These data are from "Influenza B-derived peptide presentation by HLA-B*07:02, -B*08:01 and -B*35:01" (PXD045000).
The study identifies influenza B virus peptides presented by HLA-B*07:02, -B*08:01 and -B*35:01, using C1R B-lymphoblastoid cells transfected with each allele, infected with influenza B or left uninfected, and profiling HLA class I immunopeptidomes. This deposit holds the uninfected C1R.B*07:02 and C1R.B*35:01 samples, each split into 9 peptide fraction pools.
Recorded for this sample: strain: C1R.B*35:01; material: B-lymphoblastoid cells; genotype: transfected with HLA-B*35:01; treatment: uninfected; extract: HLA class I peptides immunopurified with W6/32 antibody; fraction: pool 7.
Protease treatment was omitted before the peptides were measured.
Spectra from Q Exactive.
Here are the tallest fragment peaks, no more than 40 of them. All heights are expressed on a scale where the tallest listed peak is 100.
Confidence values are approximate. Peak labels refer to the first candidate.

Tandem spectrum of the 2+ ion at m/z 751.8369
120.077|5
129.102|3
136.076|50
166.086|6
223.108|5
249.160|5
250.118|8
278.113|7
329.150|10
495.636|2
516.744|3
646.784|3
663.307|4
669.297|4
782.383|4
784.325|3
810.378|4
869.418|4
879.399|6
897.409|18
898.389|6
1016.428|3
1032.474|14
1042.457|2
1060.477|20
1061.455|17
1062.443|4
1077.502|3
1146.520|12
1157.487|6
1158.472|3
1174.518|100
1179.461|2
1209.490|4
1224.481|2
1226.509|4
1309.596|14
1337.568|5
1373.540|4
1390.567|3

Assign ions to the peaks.
166.09,y1 +F
329.15,y2 +Y
1226.51,y9
663.31,b5
810.38,b6 +F
897.41,b7 +S
1060.48,b8 +Y
1174.52,b9 +N
1337.57,b10 +Y
669.30,b10^2+
1209.49,y9-17
879.40,b7-18
1042.46,b8-18
1157.49,b9-17
249.16,a2
782.38,a6
869.42,a7
1032.47,a8
1146.52,a9
250.12,int(YN-28)
278.11,int(YN)
136.08,Imm-Y

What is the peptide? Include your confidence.
IYDRDFSYNYF
Assignment confidence: 99%

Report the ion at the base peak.
The ion observed at m/z 1174.518 is b9. It represents the first 9 residues (IYDRDFSYN), charge 1+.

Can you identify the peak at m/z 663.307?
Ion b5 is the peak at m/z 663.307: the first 5 residues (IYDRD), charge 1+.

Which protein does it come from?
Ribonucleoside-diphosphate reductase large subunit (RRM1, P23921), residues 136 to 146.